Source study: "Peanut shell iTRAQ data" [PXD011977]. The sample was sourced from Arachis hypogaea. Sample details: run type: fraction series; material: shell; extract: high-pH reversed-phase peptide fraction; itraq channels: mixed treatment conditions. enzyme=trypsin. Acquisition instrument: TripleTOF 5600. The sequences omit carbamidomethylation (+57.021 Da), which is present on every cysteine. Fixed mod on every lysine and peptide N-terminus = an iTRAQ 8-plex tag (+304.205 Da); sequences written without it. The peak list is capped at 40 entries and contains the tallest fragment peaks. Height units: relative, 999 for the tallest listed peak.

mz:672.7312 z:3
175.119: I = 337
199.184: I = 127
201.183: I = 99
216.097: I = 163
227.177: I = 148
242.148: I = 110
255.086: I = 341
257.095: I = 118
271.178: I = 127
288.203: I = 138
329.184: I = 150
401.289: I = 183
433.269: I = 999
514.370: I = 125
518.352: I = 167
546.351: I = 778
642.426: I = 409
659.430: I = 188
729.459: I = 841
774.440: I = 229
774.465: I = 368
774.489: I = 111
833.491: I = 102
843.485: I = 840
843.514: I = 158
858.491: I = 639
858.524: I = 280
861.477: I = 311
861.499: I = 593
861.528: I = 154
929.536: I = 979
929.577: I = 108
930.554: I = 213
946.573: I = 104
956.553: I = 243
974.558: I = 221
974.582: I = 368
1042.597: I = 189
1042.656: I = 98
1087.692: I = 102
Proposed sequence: QLLDSLLAESGALLLR (firm, 99%)
Calculated monoisotopic mass: 2015.1933 Da
Intensity explained: 74%
Backbone bonds with an ion: 14 of 15
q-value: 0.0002
Neutral mass: 2015.172 Da
Order not shown by the fragments: G11-A12
Matched peaks: 433.269: b1, 929.536: y9, 729.459: y7, 843.485: b5-H2O, 546.351: b2, 858.491: y8, 861.499: b5, 642.426: y6, 974.582: b6, 774.465: b4, 175.119: y1, 956.553: b6-H2O, 659.430: b3, 401.289: y3, 518.352: a2, 216.097: SGA internal, 329.184: SGAL internal, 227.177: LL internal, 288.203: y2, 271.178: y2-NH3, 514.370: y4, 242.148: GAL internal